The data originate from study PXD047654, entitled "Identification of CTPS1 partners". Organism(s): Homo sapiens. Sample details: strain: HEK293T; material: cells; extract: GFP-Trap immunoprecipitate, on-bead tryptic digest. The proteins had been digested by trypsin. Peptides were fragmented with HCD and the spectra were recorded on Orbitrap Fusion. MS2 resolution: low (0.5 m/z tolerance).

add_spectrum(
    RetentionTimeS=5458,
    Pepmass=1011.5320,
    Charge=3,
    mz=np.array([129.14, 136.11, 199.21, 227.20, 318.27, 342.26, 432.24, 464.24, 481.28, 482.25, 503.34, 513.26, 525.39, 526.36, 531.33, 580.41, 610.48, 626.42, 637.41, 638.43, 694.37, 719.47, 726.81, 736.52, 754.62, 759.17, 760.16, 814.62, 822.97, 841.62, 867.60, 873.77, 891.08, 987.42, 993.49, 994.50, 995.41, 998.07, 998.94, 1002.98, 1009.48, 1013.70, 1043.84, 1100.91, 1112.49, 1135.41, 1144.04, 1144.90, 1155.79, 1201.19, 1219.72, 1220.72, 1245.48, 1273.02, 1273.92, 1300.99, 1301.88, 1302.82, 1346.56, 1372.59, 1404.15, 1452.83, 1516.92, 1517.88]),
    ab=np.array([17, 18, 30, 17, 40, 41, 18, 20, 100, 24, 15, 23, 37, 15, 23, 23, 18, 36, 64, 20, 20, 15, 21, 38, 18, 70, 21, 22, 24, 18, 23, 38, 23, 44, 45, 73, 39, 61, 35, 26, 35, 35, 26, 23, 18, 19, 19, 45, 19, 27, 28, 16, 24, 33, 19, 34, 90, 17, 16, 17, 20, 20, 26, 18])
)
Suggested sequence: LLDFGSLSNLQVTQPTVGM[Oxidation]NFKTPRGPV (99%)
Molecular formula: C135H218N36O41S
Mass error: -2.0 ppm
Share of listed intensity explained: 33%
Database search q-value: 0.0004
Taxon: Homo sapiens
Observed mass: 3031.574 Da
Peaks accounted for: a2 at 199.21, b2 at 227.20, b3 at 342.26, y5 at 525.39, y5 isotope at 526.36, y11 2+ at 610.48, y6 at 626.42, y7 at 754.62, y14 2+ or b14 2+ at 759.17, y15 2+ at 822.97, y16 2+ at 873.77, y18 2+ at 987.42, b19 2+ at 1009.48, y19 2+ at 1043.84, y20 2+ at 1100.91, y21 2+ at 1144.04, y11 at 1219.72, y11 isotope at 1220.72, y24 2+ at 1273.02, y25 2+ at 1346.56, y26 2+ at 1404.15, y14 or b14 at 1516.92